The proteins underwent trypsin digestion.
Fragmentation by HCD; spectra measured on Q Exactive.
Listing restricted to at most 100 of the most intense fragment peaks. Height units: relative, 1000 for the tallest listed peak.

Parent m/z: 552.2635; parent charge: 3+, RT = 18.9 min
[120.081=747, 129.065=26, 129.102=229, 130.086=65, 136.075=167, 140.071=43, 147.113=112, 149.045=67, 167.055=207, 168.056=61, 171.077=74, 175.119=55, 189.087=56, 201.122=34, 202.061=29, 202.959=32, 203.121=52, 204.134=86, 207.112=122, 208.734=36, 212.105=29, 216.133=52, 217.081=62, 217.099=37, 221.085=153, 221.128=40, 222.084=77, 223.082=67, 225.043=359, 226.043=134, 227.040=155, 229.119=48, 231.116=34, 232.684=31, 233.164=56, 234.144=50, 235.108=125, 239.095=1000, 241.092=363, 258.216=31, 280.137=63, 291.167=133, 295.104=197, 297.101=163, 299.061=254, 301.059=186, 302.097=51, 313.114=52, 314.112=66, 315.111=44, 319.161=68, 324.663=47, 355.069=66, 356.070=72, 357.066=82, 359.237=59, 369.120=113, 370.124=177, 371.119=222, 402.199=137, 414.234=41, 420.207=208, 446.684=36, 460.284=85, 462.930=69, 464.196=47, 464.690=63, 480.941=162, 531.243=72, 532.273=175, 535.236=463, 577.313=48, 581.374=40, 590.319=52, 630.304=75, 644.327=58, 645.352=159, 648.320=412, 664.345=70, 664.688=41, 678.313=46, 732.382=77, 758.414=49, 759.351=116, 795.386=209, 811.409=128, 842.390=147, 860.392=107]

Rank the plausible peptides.
TDIKGDETFLDEGSK
Confidence in the match: 0.99

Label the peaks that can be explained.
120.081,immonium F
129.102,y1-H2O
130.086,y1-NH3
147.113,y1
189.087,a2
216.133,y2-H2O
217.081,b2
234.144,y2
291.167,y3
302.097,int GDE
324.663,y6²⁺
402.199,y4-H2O
414.234,int DIKG
420.207,y4
535.236,y5
630.304,b6
648.320,y6
759.351,b7
795.386,y7
842.390,b8-H2O
860.392,b8

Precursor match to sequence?
The computed m/z is 552.2651; the error is therefore -2.8 ppm.

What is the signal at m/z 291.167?
m/z 291.167 corresponds to y3, i.e. the last 3 residues (GSK), charge 1+.

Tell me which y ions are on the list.
y1, y2, y3, y4, y5, y6 and y7.